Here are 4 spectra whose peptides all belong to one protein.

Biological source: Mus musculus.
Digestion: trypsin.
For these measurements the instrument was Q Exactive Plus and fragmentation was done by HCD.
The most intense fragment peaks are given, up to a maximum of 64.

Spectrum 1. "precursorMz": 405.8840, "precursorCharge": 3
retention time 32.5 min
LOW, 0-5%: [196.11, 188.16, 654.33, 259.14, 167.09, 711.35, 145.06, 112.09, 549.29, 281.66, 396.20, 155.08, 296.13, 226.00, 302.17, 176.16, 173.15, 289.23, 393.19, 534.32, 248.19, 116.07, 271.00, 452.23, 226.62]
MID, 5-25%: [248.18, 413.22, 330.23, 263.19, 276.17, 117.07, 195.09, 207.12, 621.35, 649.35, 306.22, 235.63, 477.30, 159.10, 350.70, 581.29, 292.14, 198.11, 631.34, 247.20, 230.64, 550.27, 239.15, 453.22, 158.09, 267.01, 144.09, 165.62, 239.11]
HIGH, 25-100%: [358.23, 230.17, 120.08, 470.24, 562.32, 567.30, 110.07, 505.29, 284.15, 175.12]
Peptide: (tmt)-QFGSPGHTR, probability 0.99
Fragment ions:
175.12 y1
276.17 y2
413.22 y3
207.12 y3(2+)
470.24 y4
235.63 y4(2+)
567.30 y5
284.15 y5(2+)
654.33 y6
711.35 y7
358.23 b1
505.29 b2
562.32 b3
649.35 b4
158.09 y1-17
259.14 y2-17
396.20 y3-17
198.11 y3-18(2+)
452.23 y4-18
453.22 y4-17
226.62 y4-18(2+)
549.29 y5-18
550.27 y5-17
631.34 b4-18
330.23 a1
477.30 a2
534.32 a3
621.35 a4
145.06 int GS
155.08 int PG
167.09 int GH-28
195.09 int GH
239.11 int HT
292.14 int PGH
296.13 int GHT
393.19 int PGHT
110.07 Imm-H
112.09 Imm-R-17
120.08 Imm-F
230.17 intact tag

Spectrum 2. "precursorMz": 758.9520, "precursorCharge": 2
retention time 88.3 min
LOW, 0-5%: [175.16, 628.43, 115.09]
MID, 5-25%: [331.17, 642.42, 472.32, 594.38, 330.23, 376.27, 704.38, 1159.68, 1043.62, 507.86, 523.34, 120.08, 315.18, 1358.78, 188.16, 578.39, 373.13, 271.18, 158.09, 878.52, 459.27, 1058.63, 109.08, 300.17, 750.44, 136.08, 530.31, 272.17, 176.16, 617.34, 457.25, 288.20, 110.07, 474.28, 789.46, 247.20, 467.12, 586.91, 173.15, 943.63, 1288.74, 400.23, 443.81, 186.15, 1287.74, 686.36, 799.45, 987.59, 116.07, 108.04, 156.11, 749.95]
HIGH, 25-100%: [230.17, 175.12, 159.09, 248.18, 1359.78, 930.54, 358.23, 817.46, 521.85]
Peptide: (tmt)-QTASSLLLWLR, probability 0.99
Fragment ions:
175.12 y1
288.20 y2
474.28 y3
987.59 y8
1058.63 y9
1159.68 y10
358.23 b1
459.27 b2
530.31 b3
617.34 b4
704.38 b5
817.46 b6
930.54 b7
1043.62 b8
158.09 y1-17
271.18 y2-17
457.25 y3-17
686.36 b5-18
799.45 b6-18
330.23 a1
789.46 a6
749.95 prec-18(2+)
750.44 prec-17(2+)
272.17 int LW-28
300.17 int LW
159.09 Imm-W
230.17 intact tag

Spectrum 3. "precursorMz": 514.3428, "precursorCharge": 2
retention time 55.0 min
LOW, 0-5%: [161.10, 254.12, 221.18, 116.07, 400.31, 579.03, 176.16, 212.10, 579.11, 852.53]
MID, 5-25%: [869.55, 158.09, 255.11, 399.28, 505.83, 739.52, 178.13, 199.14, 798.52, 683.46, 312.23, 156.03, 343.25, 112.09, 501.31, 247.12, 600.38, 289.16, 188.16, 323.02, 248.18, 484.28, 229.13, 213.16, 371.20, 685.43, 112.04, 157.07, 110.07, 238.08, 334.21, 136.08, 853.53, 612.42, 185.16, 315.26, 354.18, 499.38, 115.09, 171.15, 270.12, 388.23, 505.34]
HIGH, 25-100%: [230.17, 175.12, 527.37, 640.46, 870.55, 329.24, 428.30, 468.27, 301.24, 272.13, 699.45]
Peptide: (tmt)-VVVLVNR, probability 0.99
Fragment ions:
175.12 y1
289.16 y2
388.23 y3
501.31 y4
600.38 y5
699.45 y6
329.24 b1
428.30 b2
527.37 b3
640.46 b4
739.52 b5
158.09 y1-17
272.13 y2-17
371.20 y3-17
484.28 y4-17
301.24 a1
400.31 a2
499.38 a3
505.34 prec-18(2+)
505.83 prec-17(2+)
171.15 int VV-28
185.16 int VL-28
199.14 int VV
213.16 int VL
312.23 int VVL
112.09 Imm-R-17
230.17 intact tag

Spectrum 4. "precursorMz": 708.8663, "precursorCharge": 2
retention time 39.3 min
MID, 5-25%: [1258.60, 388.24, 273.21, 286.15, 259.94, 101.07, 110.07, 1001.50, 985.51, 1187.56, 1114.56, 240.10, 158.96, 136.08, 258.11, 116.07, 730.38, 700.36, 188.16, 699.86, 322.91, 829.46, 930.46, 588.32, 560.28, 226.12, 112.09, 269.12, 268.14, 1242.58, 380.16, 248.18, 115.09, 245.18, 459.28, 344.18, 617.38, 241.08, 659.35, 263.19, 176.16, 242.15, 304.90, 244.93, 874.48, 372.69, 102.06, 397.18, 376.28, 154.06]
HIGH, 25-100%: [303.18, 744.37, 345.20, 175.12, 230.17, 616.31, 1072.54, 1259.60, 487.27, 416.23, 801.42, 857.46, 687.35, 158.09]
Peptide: (tmt)-DAAEAGLQEQR, probability 0.99
Fragment ions:
175.12 y1
303.18 y2
560.28 y4
730.38 y6
801.42 y7
930.46 y8
1001.50 y9
1072.54 y10
345.20 b1
416.23 b2
487.27 b3
616.31 b4
687.35 b5
744.37 b6
857.46 b7
985.51 b8
1114.56 b9
158.09 y1-17
286.15 y2-17
388.24 a2
459.28 a3
588.32 a4
659.35 a5
829.46 a7
699.86 prec-18(2+)
700.36 prec-17(2+)
240.10 int QE-18
242.15 int LQ
258.11 int QE
101.07 Imm-Q
102.06 Imm-E
112.09 Imm-R-17
230.17 intact tag

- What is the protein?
  ATP-dependent RNA helicase DHX58 (Dhx58, Q99J87).

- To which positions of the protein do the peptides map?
  VVVLVNR (50-56), DAAEAGLQEQR (268-278), QFGSPGHTR (361-369), QTASSLLLWLR (378-388).

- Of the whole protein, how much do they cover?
  Sequence coverage is 6% (38 of 678 residues).